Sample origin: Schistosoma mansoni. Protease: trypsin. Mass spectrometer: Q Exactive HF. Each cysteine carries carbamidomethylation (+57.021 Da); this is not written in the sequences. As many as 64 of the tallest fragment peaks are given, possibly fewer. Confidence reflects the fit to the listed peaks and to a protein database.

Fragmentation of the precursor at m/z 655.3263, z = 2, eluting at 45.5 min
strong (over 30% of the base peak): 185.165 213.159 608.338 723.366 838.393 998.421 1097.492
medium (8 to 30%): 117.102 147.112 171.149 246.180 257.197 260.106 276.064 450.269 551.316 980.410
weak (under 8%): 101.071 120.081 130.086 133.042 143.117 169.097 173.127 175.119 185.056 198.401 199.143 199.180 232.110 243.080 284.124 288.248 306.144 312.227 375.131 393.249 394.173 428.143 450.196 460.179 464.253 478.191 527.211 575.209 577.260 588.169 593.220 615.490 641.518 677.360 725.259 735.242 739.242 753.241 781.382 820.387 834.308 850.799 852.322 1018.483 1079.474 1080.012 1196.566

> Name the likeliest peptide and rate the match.
IVVCDN[Deamidated]GTGFVK - very high, 99%

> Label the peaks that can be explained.
185.165 (a2), 998.421 (y9), 213.159 (b2), 1097.492 (y10), 838.393 (y8), 723.366 (y7), 608.338 (y6), 450.269 (y4), 147.112 (y1), 246.180 (y2), 171.149 (internal VV-CO), 551.316 (y5), 276.064 (internal CD), 980.410 (y9-H2O), 260.106 (internal VC), 133.042 (imm. C(cam)), 130.086 (y1-NH3), 393.249 (y3), 312.227 (b3), 120.081 (imm. F), 1196.566 (y11), 1079.474 (y10-H2O), 199.143 (internal VV), 375.131 (internal VCD), 820.387 (y8-H2O), 232.110 (internal VC-CO), 306.144 (internal TGF)

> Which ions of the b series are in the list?
b2 and b3.

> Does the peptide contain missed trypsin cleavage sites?
Zero.